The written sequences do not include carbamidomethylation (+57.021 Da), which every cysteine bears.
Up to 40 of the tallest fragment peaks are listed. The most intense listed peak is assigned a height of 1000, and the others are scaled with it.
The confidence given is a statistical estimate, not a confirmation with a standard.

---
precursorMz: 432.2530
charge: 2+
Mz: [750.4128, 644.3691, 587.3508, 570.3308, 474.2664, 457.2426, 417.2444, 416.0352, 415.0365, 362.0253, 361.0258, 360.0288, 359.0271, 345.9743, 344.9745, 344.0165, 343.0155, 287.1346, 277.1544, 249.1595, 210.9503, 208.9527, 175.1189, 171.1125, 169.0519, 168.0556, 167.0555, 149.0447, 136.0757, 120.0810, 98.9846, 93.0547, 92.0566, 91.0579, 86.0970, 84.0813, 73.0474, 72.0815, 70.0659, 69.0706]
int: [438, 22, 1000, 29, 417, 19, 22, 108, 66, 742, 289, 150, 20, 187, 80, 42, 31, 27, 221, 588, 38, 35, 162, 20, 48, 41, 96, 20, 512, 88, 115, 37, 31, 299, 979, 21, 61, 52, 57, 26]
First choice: IYLGLER
Match probability: 99%
Modified residues: none | Chemical formula: C40H66N10O11 | Precursor mass error: +0.2 ppm | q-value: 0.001 | Neutral mass: 862.491 Da
Peak annotations: y1 at 175.12, y3 at 417.24, y4 at 474.27, y5 at 587.35, y6 at 750.41, b2 at 277.15, y2-17 at 287.13, y4-17 at 457.24, a2 at 249.16, int LG at 171.11, imm(L/I) at 86.10, imm(Y) at 136.08

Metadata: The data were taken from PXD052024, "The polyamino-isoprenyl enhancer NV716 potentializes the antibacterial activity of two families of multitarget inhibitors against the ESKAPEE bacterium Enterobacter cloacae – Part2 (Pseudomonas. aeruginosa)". The sample comes from Pseudomonas aeruginosa BWHPSA046. Conditions of this sample: strain: PAO1; material: total cell lysate; extract: streptavidin enrichment of desthiobiotin-clicked proteins. Cleaved with trypsin. Spectra from Q Exactive Plus. Where isotope peaks gave a fragment's charge, it was converted to its singly charged m/z.